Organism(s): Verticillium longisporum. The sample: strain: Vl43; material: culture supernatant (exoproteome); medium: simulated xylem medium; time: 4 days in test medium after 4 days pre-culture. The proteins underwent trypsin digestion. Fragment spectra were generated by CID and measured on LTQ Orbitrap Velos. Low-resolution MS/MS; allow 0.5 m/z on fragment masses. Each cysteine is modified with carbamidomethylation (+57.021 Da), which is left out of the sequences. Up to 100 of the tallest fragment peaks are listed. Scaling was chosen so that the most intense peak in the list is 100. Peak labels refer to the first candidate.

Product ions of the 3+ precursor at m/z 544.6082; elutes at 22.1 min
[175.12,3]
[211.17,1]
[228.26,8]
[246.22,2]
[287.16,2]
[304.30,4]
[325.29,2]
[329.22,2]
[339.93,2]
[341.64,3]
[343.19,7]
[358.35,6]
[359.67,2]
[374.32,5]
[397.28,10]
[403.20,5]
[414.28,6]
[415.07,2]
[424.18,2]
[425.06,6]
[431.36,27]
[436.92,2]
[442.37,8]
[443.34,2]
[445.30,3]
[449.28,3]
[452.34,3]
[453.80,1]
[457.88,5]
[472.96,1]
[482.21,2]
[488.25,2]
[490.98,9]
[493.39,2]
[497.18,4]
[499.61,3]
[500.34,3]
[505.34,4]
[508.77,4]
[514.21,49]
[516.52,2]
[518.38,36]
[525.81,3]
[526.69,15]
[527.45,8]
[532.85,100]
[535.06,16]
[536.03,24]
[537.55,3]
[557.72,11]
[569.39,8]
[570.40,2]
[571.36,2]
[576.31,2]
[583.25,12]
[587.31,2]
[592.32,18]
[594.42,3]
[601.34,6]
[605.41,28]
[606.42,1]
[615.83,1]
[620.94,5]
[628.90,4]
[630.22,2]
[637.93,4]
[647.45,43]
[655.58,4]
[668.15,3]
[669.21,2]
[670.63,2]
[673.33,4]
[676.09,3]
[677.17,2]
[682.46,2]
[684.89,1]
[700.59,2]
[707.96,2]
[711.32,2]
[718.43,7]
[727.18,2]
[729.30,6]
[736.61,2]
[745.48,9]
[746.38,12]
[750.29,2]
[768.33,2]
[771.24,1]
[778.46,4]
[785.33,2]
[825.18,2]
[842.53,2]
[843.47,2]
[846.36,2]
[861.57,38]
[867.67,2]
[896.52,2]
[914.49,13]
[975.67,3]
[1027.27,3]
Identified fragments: 514.21 b(12) 2+; 518.38 y(5); 605.41 y(6); 431.36 y(4); 592.32 b(14)-H2O 2+; 914.49 b(11); 557.72 b(13) 2+; 745.48 y(16) 2+; 228.26 y(2)-H2O; 718.43 y(7); 414.28 y(4)-NH3; 601.34 b(14) 2+; 358.35 b(5); 374.32 y(3); 457.88 b(11) 2+; 637.93 y(13) 2+; 452.34 y(9) 2+; 445.30 b(6); 175.12 y(1); 594.42 y(12) 2+; 287.16 b(4); 896.52 b(11)-H2O; 606.42 y(6) M+1
Sequences that fit: {"AAGSASGNIGQLSSGQAR": "99%"}
Modified residues: none
Formula: C64H110N24O26
Calculated mass: 1630.8023 Da
Mass error: +0.3 ppm
Bond coverage: 11 of 17
Precursor neutral mass: 1630.803 Da